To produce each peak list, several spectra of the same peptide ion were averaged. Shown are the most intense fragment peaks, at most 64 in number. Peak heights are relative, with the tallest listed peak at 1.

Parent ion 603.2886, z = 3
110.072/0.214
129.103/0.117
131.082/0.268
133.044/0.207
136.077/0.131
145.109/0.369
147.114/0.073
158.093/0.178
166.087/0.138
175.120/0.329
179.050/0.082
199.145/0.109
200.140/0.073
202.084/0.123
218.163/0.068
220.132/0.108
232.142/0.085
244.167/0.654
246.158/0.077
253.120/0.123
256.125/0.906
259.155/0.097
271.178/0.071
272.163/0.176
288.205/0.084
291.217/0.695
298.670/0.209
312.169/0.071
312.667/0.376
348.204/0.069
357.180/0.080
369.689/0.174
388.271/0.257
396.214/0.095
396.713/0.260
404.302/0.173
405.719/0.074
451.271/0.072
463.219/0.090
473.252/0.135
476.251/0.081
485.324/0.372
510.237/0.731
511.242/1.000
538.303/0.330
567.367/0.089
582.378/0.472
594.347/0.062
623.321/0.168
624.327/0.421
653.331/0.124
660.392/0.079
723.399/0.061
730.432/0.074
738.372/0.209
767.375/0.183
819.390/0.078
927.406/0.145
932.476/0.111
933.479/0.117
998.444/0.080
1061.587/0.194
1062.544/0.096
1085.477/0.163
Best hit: [iTRAQ4plex]-NHDIVSAC[Carbamidomethyl]NDSYIR (99%)
Chemical formula: C72[13C]3H118N23[15N]O26S
Calculated monoisotopic mass: 1806.8441 Da
Annotation: 110.072 -> Imm-H | 133.044 -> Imm-C(cam) | 136.077 -> Imm-Y | 145.109 -> whole tag | 158.093 -> y1-NH3 | 175.120 -> y1 | 256.125 -> b3^2 | 259.155 -> b1 | 271.178 -> y2-NH3 | 288.205 -> y2 | 312.667 -> b4^2 | 396.214 -> b2 | 396.713 -> b6-H2O^2 | 405.719 -> b6^2 | 451.271 -> y3 | 511.242 -> b3 | 538.303 -> y4 | 624.327 -> b4 | 653.331 -> y5 | 723.399 -> b5 | 767.375 -> y6 | 927.406 -> y7 | 998.444 -> y8 | 1085.477 -> y9

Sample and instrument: The sample originates from Plasmodium falciparum. Acquired with HCD fragmentation.